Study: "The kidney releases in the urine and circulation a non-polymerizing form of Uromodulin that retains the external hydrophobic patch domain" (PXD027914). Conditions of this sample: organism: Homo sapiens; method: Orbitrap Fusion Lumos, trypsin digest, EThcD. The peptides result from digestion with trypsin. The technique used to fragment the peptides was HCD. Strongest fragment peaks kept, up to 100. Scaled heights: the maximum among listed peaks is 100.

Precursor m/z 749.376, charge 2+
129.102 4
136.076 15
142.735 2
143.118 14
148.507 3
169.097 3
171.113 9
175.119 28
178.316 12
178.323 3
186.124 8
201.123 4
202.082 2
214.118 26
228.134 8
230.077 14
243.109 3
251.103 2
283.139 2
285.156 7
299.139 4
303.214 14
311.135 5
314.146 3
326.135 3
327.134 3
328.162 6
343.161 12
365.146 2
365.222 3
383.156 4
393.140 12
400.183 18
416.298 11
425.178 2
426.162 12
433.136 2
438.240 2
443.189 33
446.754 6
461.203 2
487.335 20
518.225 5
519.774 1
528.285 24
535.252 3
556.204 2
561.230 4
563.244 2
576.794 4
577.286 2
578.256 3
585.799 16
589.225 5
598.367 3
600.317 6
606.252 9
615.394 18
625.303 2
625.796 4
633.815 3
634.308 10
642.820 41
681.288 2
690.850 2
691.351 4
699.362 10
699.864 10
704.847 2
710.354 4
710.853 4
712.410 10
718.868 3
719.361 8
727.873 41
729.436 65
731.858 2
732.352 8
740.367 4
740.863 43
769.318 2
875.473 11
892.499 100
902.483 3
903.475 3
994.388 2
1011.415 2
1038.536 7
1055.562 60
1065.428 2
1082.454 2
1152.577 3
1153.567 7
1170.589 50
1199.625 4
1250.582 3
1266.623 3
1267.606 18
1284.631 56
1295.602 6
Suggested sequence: [Carbamyl]-GINDYYNQALKR
Estimated confidence: 35%
Runners-up: something else 65%
Ions assigned: immonium Y at 136.076 | y1 at 175.119 | a2 at 186.124 | internal-ND-CO at 202.082 | b2 at 214.118 | internal-IN at 228.134 | internal-ND at 230.077 | internal-NQ at 243.109 | internal-YY-CO at 299.139 | y2 at 303.214 | b3-NH3 at 311.135 | internal-NQA at 314.146 | internal-YY at 327.134 | b3 at 328.162 | internal-IND at 343.161 | y6²⁺ at 365.222 | internal-NDY at 393.140 | y3 at 416.298 | b4-H2O at 425.178 | b4-NH3 at 426.162 | y7-NH3²⁺ at 438.240 | b4 at 443.189 | y7²⁺ at 446.754 | y4 at 487.335 | y8-NH3²⁺ at 519.774 | y8²⁺ at 528.285 | internal-NDYY at 556.204 | y9-H2O²⁺ at 576.794 | y9-NH3²⁺ at 577.286 | a5 at 578.256 | y9²⁺ at 585.799 | b5-NH3 at 589.225 | y5-NH3 at 598.367 | b5 at 606.252 | y5 at 615.394 | y10-H2O²⁺ at 633.815 | y10-NH3²⁺ at 634.308 | y10²⁺ at 642.820 | y11-NH3²⁺ at 690.850 | y11-NH3²⁺ isotope at 691.351 | y11²⁺ at 699.362 | y11²⁺ isotope at 699.864 | y6-NH3 at 712.410 | y6 at 729.436 | prec-H2O²⁺ at 740.367 | prec-NH3²⁺ at 740.863 | b6 at 769.318 | y7-NH3 at 875.473 | y7 at 892.499 | b8-NH3 at 994.388 | b8 at 1011.415 | y8-NH3 at 1038.536 | y8 at 1055.562 | b9-NH3 at 1065.428 | b9 at 1082.454 | y9-H2O at 1152.577 | y9-NH3 at 1153.567 | y9 at 1170.589 | y10-H2O at 1266.623 | y10-NH3 at 1267.606 | y10 at 1284.631